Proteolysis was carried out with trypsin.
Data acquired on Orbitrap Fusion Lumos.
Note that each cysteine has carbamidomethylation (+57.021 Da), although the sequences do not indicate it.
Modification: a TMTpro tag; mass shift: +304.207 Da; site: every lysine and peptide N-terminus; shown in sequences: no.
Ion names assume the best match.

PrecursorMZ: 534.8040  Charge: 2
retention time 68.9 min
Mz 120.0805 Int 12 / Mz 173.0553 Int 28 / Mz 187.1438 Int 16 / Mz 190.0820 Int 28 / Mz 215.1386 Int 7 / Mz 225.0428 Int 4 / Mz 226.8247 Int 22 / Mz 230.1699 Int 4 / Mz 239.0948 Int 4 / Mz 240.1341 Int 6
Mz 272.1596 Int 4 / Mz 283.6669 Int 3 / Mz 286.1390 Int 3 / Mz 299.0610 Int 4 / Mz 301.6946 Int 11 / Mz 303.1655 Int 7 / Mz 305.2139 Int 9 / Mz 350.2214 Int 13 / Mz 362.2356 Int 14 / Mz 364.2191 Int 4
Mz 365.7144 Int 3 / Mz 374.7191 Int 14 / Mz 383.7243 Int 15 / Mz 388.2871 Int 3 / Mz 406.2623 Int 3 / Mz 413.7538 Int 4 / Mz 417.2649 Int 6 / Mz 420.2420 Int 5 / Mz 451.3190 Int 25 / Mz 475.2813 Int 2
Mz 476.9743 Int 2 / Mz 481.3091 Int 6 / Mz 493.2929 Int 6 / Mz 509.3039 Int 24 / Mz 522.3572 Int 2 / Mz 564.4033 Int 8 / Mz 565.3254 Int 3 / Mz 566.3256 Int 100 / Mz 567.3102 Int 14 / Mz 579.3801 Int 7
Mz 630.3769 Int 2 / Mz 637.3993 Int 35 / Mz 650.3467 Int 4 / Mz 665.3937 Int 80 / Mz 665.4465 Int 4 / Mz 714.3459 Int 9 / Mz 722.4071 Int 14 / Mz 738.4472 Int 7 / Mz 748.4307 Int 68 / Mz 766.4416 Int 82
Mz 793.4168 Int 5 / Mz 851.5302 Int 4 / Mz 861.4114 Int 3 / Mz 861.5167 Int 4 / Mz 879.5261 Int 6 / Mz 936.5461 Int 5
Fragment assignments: immonium F at 120.0805; y2-NH3+ at 173.0553; int TL-CO at 187.1438; y2+ at 190.0820; int TL at 215.1386; int TLG at 272.1596; y3-NH3+ at 286.1390; y3+ at 303.1655; cleaved tag at 305.2139; b1+ at 362.2356; a2+ at 481.3091; b2+ at 509.3039; b3+ at 566.3256; a4+ at 637.3993; b4+ at 665.3937; a5+ at 738.4472; b5-H2O+ at 748.4307; b5+ at 766.4416; a6+ at 851.5302; b6-H2O+ at 861.5167; b6+ at 879.5261; b7+ at 936.5461
Candidates:
1. GFGVTLGN - 99%
Modified residues: only the fixed ones
Calculated mass: 1067.5936 Da
Intensity explained: 70%
Bond coverage: 7 of 7
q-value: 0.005
Taxon: Bdellovibrio bacteriovorus
Peptide ends: one end was not made by the enzyme
Residues whose order the peaks leave open: none